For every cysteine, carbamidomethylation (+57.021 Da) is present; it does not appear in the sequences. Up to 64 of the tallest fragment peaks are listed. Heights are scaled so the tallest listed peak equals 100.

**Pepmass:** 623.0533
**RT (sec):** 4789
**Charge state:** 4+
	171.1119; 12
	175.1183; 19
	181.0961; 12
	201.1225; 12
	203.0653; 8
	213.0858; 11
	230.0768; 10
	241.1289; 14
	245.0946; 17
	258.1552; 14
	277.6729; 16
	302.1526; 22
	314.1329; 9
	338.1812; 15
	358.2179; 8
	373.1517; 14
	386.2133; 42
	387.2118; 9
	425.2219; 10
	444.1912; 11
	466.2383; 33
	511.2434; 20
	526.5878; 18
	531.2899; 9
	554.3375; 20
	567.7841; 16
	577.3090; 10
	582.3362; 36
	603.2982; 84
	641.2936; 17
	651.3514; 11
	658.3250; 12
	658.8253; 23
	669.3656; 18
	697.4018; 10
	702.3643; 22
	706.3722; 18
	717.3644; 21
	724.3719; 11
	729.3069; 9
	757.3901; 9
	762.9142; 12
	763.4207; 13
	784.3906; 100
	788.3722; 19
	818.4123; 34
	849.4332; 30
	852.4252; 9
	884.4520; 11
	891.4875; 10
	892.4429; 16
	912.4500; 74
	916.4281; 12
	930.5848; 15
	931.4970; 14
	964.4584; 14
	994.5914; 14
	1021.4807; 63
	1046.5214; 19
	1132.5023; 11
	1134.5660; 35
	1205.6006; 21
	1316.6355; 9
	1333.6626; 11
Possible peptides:
1) TRQPVSDQPM[Oxidation]QALGDFVHQYR (prob. 0.99)
Modified residues: oxidation on M10 | Molecular formula: C107H165N33O34S | Calculated monoisotopic mass: 2488.1917 Da | Mass error: -3.1 ppm | Bonds covered: 17 of 20 | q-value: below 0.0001 | Observed mass: 2488.184 Da
Peak assignments:
- 171.1119: LG internal
- 175.1183: y1+
- 203.0653: SD internal
- 241.1289: b2-NH3+
- 245.0946: PM[Oxidation] internal
- 258.1552: b2+
- 302.1526: y4++
- 338.1812: y2+
- 358.2179: a3+
- 373.1517: QPM[Oxidation] internal
- 386.2133: b3+
- 425.2219: y6++
- 444.1912: PM[Oxidation]QA internal
- 466.2383: y3+
- 511.2434: y8++
- 526.5878: y13+++
- 554.3375: a5+
- 567.7841: y9++
- 582.3362: b5+
- 603.2982: y4+
- 651.3514: b6-H2O+
- 658.3250: y11-H2O++
- 658.8253: y11-NH3++
- 669.3656: b6+
- 702.3643: y5+
- 784.3906: b7+
- 849.4332: y6+
- 884.4520: a8+
- 912.4500: b8+
- 964.4584: y7+
- 1021.4807: y8+
- 1134.5660: y9+
- 1205.6006: y10+
- 1316.6355: y11-NH3+
- 1333.6626: y11+

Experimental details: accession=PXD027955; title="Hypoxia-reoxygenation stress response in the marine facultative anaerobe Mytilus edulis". Species: Mytilus edulis. The digestion used trypsin. The mass spectrometer used for acquisition was Q Exactive.